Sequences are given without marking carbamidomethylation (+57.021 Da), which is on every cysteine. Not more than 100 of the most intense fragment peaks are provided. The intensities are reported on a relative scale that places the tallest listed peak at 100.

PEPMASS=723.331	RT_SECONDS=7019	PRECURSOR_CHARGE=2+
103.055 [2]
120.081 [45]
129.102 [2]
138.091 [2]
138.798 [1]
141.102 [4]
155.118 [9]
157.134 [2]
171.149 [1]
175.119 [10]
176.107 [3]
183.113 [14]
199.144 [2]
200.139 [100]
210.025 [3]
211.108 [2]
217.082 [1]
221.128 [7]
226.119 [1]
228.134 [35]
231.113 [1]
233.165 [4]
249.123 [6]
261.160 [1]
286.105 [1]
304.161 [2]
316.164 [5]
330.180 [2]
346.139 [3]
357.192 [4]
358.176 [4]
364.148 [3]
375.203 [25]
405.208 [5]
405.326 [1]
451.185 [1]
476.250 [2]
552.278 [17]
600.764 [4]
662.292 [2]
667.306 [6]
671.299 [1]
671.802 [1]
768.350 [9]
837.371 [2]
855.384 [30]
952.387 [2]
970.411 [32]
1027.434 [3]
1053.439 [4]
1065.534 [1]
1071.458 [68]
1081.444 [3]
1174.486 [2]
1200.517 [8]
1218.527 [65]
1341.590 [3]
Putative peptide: NLFTDSTDFTER
Chance of being right: 0.99
Modifications: none
Chemical formula: C62H92N16O24
Calculated monoisotopic mass: 1444.6470 Da
Explained intensity: 87%
Bonds covered: 10 of 11
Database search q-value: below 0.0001
Measured neutral mass: 1444.647 Da
Identified fragments: {"y1": 175.119, "y2": 304.161, "y3": 405.208, "y4": 552.278, "y5": 667.306, "y6": 768.350, "y7": 855.384, "y8": 970.411, "y9": 1071.458, "y10": 1218.527, "b2": 228.134, "b3": 375.203, "b4": 476.250, "y7-H2O": 837.371, "y9-H2O": 1053.439, "y10-H2O": 1200.517, "y10-H2O 2+": 600.764, "b2-NH3": 211.108, "b3-H2O": 357.192, "b3-NH3": 358.176, "a2": 200.139, "internal TD": 217.082, "internal FT-CO": 221.128, "internal FT-H2O": 231.113, "internal LF-CO": 233.165, "internal FT": 249.123, "internal LF": 261.160, "internal FTD-H2O": 346.139, "internal FTD": 364.148, "internal FTDS": 451.185, "Imm-F": 120.081}

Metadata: Sample organism: Staphylococcus aureus. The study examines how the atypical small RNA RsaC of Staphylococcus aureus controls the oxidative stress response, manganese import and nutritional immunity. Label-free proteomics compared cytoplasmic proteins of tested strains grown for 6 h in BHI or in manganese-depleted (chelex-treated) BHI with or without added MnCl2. Proteins were subjected to digestion with trypsin.